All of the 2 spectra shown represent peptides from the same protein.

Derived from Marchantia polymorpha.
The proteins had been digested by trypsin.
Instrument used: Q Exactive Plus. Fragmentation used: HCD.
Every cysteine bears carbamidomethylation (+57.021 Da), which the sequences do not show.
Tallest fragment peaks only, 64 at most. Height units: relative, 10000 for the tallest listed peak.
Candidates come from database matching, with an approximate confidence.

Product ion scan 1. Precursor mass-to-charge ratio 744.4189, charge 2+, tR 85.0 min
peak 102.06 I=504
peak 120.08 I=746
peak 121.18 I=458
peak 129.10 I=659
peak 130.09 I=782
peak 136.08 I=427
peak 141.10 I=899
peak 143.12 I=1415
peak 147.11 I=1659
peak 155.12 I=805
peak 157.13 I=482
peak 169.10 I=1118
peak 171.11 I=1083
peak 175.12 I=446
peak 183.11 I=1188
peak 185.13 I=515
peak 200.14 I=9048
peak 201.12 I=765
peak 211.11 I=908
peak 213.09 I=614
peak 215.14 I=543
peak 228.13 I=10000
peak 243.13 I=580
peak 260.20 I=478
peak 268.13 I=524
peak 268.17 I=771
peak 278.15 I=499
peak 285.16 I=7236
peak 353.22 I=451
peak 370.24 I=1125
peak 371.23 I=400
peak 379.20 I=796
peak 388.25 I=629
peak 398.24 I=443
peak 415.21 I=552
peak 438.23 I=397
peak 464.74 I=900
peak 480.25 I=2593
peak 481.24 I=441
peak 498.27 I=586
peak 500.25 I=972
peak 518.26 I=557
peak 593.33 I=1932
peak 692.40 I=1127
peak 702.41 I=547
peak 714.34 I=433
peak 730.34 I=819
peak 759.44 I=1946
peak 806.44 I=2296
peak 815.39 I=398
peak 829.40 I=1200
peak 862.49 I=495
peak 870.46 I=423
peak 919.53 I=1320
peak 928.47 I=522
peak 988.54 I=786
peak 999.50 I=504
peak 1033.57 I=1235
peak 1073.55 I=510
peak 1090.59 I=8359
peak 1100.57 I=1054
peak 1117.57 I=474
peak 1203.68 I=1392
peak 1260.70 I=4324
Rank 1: NLGIGNLNVITTMK 99%
Fragment ions: 147.11 = y1, 278.15 = y2, 379.20 = y3, 480.25 = y4, 593.33 = y5, 692.40 = y6, 806.44 = y7, 919.53 = y8, 1033.57 = y9, 1090.59 = y10, 1203.68 = y11, 1260.70 = y12, 228.13 = b2, 285.16 = b3, 398.24 = b4, 129.10 = y1-H2O, 130.09 = y1-NH3, 1073.55 = y10-NH3, 211.11 = b2-NH3, 268.13 = b3-NH3, 438.23 = b5-NH3, 200.14 = a2, 370.24 = a4, 143.12 = internal LG-CO, 171.11 = internal LG, 215.14 = internal IT

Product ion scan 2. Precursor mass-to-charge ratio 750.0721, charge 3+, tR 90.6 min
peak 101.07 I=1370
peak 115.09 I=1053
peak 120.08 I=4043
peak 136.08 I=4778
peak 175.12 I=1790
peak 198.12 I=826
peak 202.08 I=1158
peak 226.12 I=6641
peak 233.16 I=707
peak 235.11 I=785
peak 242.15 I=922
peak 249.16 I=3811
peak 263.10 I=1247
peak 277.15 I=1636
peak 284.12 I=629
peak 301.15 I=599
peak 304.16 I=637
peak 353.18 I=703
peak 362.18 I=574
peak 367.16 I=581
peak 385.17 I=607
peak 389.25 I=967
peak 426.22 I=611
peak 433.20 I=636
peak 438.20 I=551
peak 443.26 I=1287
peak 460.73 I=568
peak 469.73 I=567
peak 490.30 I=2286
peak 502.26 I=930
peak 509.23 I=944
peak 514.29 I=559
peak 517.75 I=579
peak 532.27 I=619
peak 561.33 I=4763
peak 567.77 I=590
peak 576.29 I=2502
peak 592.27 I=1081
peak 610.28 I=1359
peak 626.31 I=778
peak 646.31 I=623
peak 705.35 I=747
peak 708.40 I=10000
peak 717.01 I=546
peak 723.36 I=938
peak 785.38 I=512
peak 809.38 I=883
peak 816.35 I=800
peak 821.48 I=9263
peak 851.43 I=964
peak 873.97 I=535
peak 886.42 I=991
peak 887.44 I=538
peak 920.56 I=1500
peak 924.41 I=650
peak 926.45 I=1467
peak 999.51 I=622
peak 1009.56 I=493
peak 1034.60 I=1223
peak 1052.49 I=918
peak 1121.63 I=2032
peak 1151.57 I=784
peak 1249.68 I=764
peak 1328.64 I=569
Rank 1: LYPQPDATLQSNVLFATTLR 99%
Fragment ions: 175.12 = y1, 389.25 = y3, 490.30 = y4, 561.33 = y5, 708.40 = y6, 821.48 = y7, 1034.60 = y9, 1121.63 = y10, 1249.68 = y11, 873.97 = y16^2, 277.15 = b2, 502.26 = b4, 785.38 = b7, 886.42 = b8, 999.51 = b9, 1328.64 = b12, 249.16 = a2, 198.12 = internal PQ-CO, 202.08 = internal SN, 226.12 = internal PQ, 242.15 = internal LQ, 284.12 = internal PDA, 301.15 = internal SNV, 385.17 = internal PDAT, 438.20 = internal PQPD, 509.23 = internal PQPDA, 610.28 = internal PQPDAT, 626.31 = internal PDATLQ, 101.07 = immonium Q, 120.08 = immonium F, 136.08 = immonium Y

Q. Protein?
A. Peroxidase (AXG93_2318s1390, A0A176VQ06).

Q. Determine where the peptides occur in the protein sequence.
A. NLGIGNLNVITTMK (100-113), LYPQPDATLQSNVLFATTLR (212-231).

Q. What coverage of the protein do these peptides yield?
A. That is 34 of 328 residues, so 10%.